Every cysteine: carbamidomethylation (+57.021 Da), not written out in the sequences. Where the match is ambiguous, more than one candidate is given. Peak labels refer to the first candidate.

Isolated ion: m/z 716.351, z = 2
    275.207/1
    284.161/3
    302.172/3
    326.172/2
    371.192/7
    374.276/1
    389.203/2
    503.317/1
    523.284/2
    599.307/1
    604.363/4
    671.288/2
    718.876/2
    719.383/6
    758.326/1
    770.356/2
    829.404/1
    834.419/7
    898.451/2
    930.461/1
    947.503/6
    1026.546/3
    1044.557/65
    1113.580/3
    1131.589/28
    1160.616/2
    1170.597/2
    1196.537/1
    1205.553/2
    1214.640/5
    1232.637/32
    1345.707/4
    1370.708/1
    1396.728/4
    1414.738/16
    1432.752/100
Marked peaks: 1205.55 [y11]
Match: IIHSGGFNLDACK (prob. 0.60); else anything else (prob. 0.40)
Neutral mass: 1430.687 Da
Probably co-isolated: SLTSPLDDTEVKK, charge 2, m/z 716.88; its peaks: 275.21 [y2], 302.17 [b3], 374.28 [y3], 389.20 [b4], 503.32 [y4], 604.36 [y5], 834.42 [y7], 947.50 [y8], 1044.56 [y9], 1131.59 [y10], 1232.64 [y11]

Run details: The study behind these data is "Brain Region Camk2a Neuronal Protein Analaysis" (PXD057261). Sample source (organism): Mus musculus. Cleaved with trypsin. The peptides were measured on timsTOF Pro.